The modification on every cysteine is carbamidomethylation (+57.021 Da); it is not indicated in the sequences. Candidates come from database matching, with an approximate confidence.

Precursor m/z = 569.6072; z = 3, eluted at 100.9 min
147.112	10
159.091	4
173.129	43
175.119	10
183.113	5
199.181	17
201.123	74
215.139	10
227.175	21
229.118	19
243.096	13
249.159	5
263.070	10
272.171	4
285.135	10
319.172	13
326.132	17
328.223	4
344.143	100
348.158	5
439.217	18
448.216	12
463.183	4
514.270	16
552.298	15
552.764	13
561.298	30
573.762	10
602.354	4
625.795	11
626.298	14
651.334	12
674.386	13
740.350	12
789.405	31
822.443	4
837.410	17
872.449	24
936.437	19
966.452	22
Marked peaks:
175.119	y1
272.171	y2
514.270	y4
651.334	y5
837.410	y6
966.452	y7
625.795	y9++
229.118	b2
344.143	b3
326.132	b3-H2O
439.217	b4-H2O
201.123	a2
285.135	internal FH
159.091	W immonium
626.298	y9++ iso1
Rank 1: DLDIFHEWHNQPR
Certainty: near certain, 99%
Mods: none
Molecular formula: C77H107N23O22
Error: +2.1 ppm
Intensity explained: 50%
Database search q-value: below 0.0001
Measured neutral mass: 1705.800 Da

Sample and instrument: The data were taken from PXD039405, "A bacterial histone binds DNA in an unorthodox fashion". Conditions of this sample: organism: Bdellovibrio bacteriovorus; material: cells; extract: whole cell extract; method: Q Exactive, HCD, 120 min gradient. The digest was prepared with trypsin. Fragmentation by HCD.